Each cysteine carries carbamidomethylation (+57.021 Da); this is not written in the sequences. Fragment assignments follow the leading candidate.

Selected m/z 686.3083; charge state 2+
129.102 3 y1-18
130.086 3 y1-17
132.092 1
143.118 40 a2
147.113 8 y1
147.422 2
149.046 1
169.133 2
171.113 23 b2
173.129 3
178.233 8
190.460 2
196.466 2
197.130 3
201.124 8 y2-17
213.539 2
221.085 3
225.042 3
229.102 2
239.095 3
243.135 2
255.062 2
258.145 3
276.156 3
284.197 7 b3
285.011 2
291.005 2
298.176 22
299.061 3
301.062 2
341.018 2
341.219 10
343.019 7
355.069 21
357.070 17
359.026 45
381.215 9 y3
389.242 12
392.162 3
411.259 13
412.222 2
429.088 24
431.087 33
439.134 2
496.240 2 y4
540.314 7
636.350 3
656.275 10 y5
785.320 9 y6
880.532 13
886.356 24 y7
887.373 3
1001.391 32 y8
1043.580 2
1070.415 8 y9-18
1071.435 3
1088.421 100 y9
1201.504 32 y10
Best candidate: GILSDTECDYAK (0.99)
Modified residues: only the fixed ones
Calculated monoisotopic mass: 1370.6024 Da
Cleavages seen: 9 of 11
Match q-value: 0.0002
Measured neutral mass: 1370.602 Da
Residues the ladder does not order: G1-I2, Y10-A11

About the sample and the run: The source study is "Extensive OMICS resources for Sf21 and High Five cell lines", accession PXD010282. Species listed for the study: Spodoptera frugiperda and Trichoplusia ni. Recorded for this sample: strain: High Five; material: cells; extract: tryptic peptides, high pH reversed-phase prefractionated; method: MaxQuant Andromeda peak list, HCD FTMS. Proteins were cut into peptides with trypsin. Charge deconvolution was applied to those fragments whose charge was readable.